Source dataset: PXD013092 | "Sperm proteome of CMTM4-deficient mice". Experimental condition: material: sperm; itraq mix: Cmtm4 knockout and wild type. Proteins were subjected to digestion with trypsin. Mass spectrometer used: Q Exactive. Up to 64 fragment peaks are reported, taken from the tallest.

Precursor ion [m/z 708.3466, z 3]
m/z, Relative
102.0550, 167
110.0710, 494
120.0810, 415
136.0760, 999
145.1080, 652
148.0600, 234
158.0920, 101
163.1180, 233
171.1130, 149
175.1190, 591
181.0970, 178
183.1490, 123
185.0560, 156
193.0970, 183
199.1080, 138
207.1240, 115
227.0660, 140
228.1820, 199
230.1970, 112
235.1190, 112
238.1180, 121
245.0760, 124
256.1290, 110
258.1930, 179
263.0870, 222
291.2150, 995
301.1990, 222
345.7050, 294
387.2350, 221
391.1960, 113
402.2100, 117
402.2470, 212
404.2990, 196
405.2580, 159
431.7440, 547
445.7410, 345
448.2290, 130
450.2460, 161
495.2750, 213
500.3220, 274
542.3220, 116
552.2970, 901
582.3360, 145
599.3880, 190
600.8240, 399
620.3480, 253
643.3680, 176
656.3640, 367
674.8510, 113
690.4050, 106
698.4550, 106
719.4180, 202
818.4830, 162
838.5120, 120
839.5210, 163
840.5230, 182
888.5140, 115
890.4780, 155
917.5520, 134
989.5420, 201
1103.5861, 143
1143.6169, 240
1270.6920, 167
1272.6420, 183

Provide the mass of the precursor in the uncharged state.
The expression (m/z − 1.00728) × 3 evaluates to 2122.018 Da.

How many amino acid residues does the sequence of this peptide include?
Number of residues: 17.

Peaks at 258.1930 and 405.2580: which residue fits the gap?
The match is phenylalanine (F): gap 147.0650, residue mass 147.0684.

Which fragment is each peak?
| m/z | ion |
|---|---|
| 148.0600 | y1 |
| 263.0870 | y2 |
| 258.1930 | b1 |
| 405.2580 | b2 |
| 542.3220 | b3 |
| 656.3640 | b4 |
| 890.4780 | b6 |
| 445.7410 | b6++ |
| 989.5420 | b7 |
| 495.2750 | b7++ |
| 1103.5861 | b8 |
| 552.2970 | b8++ |
| 600.8240 | b9++ |
| 245.0760 | y2-H2O |
| 230.1970 | a1 |
| 238.1180 | internal-PTG-H2O |
| 256.1290 | internal-PTG |
| 448.2290 | internal-NPHV |
| 102.0550 | immonium E |
| 110.0710 | immonium H |
| 120.0810 | immonium F |
| 136.0760 | immonium Y |
| 145.1080 | intact tag |

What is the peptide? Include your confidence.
{"[iTRAQ4plex]-LFHNPHVNPLPTGYEDE": 0.99}